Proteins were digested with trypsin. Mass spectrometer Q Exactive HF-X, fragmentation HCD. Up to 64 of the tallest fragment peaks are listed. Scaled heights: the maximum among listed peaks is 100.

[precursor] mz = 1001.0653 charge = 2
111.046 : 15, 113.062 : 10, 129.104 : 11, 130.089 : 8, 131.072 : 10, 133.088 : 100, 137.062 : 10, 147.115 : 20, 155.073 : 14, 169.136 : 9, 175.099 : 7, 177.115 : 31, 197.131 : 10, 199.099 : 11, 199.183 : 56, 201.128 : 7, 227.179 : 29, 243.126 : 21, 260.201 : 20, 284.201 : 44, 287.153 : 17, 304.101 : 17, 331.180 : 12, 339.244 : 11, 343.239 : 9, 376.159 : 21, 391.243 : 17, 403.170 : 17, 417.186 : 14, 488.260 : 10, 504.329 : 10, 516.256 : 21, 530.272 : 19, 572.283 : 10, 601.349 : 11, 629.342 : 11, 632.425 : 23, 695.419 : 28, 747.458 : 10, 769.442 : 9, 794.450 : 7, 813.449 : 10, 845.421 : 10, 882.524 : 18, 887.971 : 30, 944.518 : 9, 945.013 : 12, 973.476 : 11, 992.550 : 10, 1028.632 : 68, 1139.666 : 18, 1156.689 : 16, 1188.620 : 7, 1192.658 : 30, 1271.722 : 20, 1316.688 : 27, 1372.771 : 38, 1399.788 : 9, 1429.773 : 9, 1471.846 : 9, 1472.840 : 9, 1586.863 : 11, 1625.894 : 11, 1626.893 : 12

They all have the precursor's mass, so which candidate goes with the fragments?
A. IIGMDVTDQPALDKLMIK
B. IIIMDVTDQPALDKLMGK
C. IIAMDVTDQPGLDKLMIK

IIGMDVTDQPALDKLMIK (A). Matched b and y ions stand at 20 for A, 5 for B and 10 for C.

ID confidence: 90%
Peak labels:
y9+: 1028.632
a2+: 199.183
b3+: 284.201
y12+: 1372.771
y16++: 887.971
b2+: 227.179
y5+: 632.425
y11+: 1271.722
y2+: 260.201
y1+: 147.115
b5+: 530.272
y10-NH3+: 1139.666
GMDV internal: 403.170
y3+: 391.243
GMD internal: 304.101
y10+: 1156.689
IGMD internal: 417.186
y17++ M+1: 945.013
y14+: 1586.863
b6+: 629.342
b9+: 973.476
y1-H2O+: 129.104
a6+: 601.349
b8+: 845.421
y4+: 504.329
precursor-NH3++: 992.550
DKLM internal: 488.260
y6+: 747.458
y17++: 944.518
y13+ M+1: 1472.840
y13+: 1471.846
y1-NH3+: 130.089
VT internal: 201.128